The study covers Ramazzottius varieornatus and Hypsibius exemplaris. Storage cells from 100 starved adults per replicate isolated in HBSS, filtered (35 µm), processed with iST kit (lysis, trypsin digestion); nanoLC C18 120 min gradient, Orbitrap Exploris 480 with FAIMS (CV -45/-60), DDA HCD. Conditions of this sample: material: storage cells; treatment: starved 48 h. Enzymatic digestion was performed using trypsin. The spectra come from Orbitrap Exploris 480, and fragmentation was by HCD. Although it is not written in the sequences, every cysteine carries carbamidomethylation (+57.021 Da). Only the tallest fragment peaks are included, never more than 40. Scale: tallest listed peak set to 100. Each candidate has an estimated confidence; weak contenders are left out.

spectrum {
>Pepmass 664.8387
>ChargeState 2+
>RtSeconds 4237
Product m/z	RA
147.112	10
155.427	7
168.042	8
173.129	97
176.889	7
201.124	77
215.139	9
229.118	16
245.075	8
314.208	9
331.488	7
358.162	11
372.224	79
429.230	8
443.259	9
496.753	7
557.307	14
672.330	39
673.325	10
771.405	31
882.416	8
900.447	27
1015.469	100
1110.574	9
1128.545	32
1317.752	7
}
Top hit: SLIDEVDNAPGAK
Confidence: 99%
Elemental formula: C56H93N15O22
Calculated monoisotopic mass: 1327.6620 Da
Precursor mass error: +0.7 ppm
Bonds covered: 9 of 12
From protein: EGF-like domain-containing protein (RvY_17873-1, A0A1D1W3Q7)
Position in protein: 902-914
What each peak is:
  1015.469 y10
  173.129 a2
  372.224 y4
  201.124 b2
  672.330 y7
  1128.545 y11
  771.405 y8
  900.447 y9
  229.118 int ID
  557.307 y6
  358.162 int IDE
  147.112 y1
  314.208 b3
  443.259 y5
  245.075 int DE
  429.230 b4
  882.416 y9-H2O